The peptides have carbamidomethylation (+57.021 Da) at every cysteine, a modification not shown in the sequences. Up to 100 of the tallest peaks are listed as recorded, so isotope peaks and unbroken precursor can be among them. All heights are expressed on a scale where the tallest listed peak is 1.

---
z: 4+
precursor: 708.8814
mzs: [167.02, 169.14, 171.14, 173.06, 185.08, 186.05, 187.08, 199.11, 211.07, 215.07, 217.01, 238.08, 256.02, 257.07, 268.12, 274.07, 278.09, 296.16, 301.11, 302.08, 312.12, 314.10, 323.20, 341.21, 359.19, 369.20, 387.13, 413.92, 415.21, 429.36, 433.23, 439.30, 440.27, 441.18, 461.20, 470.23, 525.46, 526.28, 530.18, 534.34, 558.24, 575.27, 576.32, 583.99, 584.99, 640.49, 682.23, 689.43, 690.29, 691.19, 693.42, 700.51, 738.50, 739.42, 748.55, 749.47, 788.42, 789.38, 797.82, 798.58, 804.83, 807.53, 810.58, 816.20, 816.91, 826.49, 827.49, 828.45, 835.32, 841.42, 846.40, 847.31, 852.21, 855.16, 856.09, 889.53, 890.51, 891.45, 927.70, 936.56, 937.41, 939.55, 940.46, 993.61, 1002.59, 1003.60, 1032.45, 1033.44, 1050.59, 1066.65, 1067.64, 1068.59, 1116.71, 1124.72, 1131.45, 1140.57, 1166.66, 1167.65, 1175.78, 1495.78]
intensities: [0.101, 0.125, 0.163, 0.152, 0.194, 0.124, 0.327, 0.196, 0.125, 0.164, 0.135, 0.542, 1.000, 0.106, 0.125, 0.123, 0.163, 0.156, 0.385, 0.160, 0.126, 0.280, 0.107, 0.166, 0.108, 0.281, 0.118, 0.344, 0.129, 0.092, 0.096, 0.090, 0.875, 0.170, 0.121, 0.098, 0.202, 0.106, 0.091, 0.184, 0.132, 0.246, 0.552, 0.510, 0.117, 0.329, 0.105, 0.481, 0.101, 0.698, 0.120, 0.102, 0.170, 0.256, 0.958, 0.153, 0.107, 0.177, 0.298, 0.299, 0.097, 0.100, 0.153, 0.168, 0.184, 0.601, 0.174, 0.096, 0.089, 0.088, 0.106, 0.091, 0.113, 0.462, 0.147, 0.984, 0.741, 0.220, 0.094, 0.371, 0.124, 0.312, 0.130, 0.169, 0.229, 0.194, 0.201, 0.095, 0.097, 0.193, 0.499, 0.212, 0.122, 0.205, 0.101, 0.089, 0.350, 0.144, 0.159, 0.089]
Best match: ATTLPTDFNYNVDTLVQLHLK[Label:13C(6)15N(2)]PGTR[Label:13C(6)15N(4)]
Match confidence: secure
Modifications: a heavy SILAC label on K21 and a heavy SILAC label on R25; Chemical formula: C114[13C]12H200N28[15N]6O39; Calculated monoisotopic mass: 2831.4937 Da; Error: +1.0 ppm; Species: Homo sapiens; Measured neutral mass: 2831.496 Da
Annotation: 185.08 y1+ | 440.27 y4+ | 576.32 y5+ | 689.43 y6+ | 826.49 y7+ | 413.92 y7++ | 939.55 y8+ | 1067.64 y9+ | 534.34 y9++ | 1166.66 y10+ | 583.99 y10++ | 640.49 y11++ | 691.19 y12++ | 1495.78 y13+ | 748.55 y13++ | 855.16 y15++ | 936.56 y16++ | 993.61 y17++ | 1124.72 y19++ | 173.06 b2+ | 274.07 b3+ | 387.13 b4+ | 268.12 y2-H2O+ | 1050.59 y9-NH3+ | 256.02 b3-H2O+ | 369.20 b4-H2O+ | 359.19 a4+ | 441.18 y4+ isotope | 690.29 y6+ isotope | 827.49 y7+ isotope | 940.46 y8+ isotope | 1068.59 y9+ isotope | 1167.65 y10+ isotope

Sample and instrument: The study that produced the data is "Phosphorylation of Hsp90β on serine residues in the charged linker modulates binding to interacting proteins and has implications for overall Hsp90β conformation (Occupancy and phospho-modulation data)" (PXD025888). Species sampled: Homo sapiens. The experiment used Orbitrap Fusion as its mass spectrometer. Fragment tolerance: 0.5 m/z.